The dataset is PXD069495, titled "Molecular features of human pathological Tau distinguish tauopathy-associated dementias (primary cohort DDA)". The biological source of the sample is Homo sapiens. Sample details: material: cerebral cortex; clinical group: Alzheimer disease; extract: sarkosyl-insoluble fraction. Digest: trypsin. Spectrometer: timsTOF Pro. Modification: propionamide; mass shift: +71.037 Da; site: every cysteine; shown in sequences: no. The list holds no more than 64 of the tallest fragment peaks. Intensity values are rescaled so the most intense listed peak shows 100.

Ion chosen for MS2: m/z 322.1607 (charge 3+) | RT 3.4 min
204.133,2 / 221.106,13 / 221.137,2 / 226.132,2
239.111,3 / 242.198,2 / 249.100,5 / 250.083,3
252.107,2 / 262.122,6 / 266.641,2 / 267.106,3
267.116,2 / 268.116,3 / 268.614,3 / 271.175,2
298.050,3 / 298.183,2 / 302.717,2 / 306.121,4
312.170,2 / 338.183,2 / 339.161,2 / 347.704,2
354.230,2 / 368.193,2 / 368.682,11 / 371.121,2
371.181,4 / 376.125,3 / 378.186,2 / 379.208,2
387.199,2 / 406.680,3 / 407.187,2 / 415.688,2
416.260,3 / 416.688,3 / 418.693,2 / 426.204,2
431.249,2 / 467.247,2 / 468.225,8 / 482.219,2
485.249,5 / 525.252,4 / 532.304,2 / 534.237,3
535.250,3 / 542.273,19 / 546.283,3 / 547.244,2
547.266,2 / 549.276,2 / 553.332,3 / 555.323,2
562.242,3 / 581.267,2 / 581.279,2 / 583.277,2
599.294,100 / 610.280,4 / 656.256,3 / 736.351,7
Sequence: VEHGGFYR
Conf.: 0.99
Runners-up: nothing close
Monoisotopic mass: 963.4563 Da | Precursor mass error: +4.1 ppm | Matched intensity: 49% | Cleavages seen: 5 of 7 | Termini: one end was not made by the enzyme
Peak assignments:
204.133,2 ? / 221.106,13 ? / 221.137,2 ? / 226.132,2 ?
239.111,3 ? / 242.198,2 ? / 249.100,5 ? / 250.083,3 ?
252.107,2 ? / 262.122,6 ? / 266.641,2 ? / 267.106,3 ?
267.116,2 ? / 268.116,3 ? / 268.614,3 ? / 271.175,2 ?
298.050,3 ? / 298.183,2 ? / 302.717,2 ? / 306.121,4 ?
312.170,2 ? / 338.183,2 y2 / 339.161,2 ? / 347.704,2 ?
354.230,2 ? / 368.193,2 ? / 368.682,11 y6(2+) / 371.121,2 ?
371.181,4 ? / 376.125,3 ? / 378.186,2 ? / 379.208,2 ?
387.199,2 ? / 406.680,3 ? / 407.187,2 ? / 415.688,2 ?
416.260,3 ? / 416.688,3 ? / 418.693,2 ? / 426.204,2 ?
431.249,2 ? / 467.247,2 ? / 468.225,8 y3-17 / 482.219,2 ?
485.249,5 y3 / 525.252,4 y4-17 / 532.304,2 ? / 534.237,3 ?
535.250,3 ? / 542.273,19 y4 / 546.283,3 ? / 547.244,2 ?
547.266,2 ? / 549.276,2 ? / 553.332,3 ? / 555.323,2 ?
562.242,3 ? / 581.267,2 ? / 581.279,2 ? / 583.277,2 ?
599.294,100 y5 / 610.280,4 ? / 656.256,3 ? / 736.351,7 y6